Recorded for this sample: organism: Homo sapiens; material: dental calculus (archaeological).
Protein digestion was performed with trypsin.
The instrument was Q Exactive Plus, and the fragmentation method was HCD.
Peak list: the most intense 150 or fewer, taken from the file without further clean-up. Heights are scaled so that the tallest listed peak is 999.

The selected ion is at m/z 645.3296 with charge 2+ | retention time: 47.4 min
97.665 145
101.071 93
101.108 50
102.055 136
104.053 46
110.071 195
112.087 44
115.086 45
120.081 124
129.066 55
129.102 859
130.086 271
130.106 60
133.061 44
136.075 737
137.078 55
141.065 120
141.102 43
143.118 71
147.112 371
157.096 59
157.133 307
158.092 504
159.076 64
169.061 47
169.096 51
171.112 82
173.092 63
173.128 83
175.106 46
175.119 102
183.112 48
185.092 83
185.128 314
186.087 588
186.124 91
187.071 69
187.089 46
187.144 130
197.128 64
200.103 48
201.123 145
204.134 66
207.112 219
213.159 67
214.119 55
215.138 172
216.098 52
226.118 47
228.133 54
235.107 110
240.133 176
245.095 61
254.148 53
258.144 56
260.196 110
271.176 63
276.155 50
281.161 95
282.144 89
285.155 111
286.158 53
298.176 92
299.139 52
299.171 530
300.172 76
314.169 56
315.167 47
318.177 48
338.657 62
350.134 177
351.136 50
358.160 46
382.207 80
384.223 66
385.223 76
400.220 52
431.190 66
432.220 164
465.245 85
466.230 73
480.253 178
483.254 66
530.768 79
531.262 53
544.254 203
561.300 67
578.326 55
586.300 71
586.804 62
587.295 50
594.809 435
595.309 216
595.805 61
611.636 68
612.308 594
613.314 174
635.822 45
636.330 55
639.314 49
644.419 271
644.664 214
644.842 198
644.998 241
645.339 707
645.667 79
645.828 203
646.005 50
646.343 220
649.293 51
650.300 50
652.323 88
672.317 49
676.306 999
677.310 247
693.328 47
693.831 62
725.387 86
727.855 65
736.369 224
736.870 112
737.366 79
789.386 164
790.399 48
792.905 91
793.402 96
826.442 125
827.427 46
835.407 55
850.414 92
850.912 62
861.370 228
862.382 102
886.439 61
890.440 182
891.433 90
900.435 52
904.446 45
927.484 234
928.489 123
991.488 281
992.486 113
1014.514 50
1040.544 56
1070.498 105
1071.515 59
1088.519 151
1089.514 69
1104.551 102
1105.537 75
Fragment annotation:
y2 +GG	133.061
y4 +GK	318.177
y6 +GG	432.220
y8 +PM[+15.9949]	676.306
y8^2	338.657
y9 +L	789.386
y10 +T	890.440
y11 +T	991.488
b2 +NA	186.087
b3 +L	299.171
b4 +T	400.220
y8-CH4SO	612.308
y10-CH4SO	826.442
y11-CH4SO	927.484
b2-NH3	169.061
b3-H2O	281.161
b3-NH3	282.144
b4-H2O	382.207
b5-H2O	483.254
a2	158.092
a3	271.176
precursor-H2O^2	636.330
internal PM[+15.9949]GGGK	544.254
immonium K	101.108
immonium M	104.053
b2+i	187.089
b3+i	300.172
y8-CH4SO+i	613.314
y8+i	677.310
y11-CH4SO+i	928.489
y11+i	992.486
Suggested sequence: NALTTLPM[+15.9949]GGGKGG (0.80) / NALTTLP[+15.9949]MGGGKGG (0.05)
Too few site-determining ions to place the modification firmly.